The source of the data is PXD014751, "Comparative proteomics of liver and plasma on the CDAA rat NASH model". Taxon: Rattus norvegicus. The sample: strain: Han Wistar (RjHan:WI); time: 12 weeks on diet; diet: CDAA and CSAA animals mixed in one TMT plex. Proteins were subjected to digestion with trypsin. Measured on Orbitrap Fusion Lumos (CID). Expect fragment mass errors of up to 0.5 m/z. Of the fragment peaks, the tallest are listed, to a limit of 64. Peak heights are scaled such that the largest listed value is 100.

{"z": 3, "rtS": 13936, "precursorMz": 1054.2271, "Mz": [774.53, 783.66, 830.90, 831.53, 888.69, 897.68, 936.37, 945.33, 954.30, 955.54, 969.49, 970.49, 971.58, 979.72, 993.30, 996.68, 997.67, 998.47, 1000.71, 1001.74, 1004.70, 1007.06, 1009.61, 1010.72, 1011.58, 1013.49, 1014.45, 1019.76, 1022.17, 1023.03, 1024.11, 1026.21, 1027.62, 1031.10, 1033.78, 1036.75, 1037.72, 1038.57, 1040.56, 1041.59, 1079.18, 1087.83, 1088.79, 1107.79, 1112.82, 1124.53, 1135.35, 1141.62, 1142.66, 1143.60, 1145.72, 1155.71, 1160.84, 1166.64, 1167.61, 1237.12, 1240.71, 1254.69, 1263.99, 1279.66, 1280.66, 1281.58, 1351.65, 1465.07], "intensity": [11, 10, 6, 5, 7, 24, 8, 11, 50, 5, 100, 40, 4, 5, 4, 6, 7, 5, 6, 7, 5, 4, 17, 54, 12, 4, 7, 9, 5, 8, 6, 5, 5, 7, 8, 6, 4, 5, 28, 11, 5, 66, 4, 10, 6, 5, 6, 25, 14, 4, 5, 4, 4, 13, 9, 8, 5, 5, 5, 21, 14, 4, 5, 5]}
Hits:
  [TMT6plex]-LQSSYQTEIGQTLDLITAPQGQVDLGR, 90%
Formula: C134[13C]4H227N36[15N]O47
Error: -0.6 ppm
Intensity explained: 63%
Backbone bonds with an ion: 7 of 26
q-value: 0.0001
Neutral mass: 3159.659 Da
Peptide ends: one end was not made by the enzyme
Order taken from the database: L1-E8, G10-D14, P19-R27
Annotated peaks: 897.68 [b14²⁺], 954.30 [b15²⁺], 969.49 [y9], 970.49 [y9 13C], 1009.61 [a7], 1010.72 [b16²⁺], 1040.56 [y10], 1041.59 [y10 13C], 1087.83 [b18-H2O²⁺], 1124.53 [y11-NH3], 1141.62 [y11], 1142.66 [y11 13C], 1166.64 [b8], 1167.61 [b8 13C], 1254.69 [y12], 1279.66 [b9], 1280.66 [b9 13C]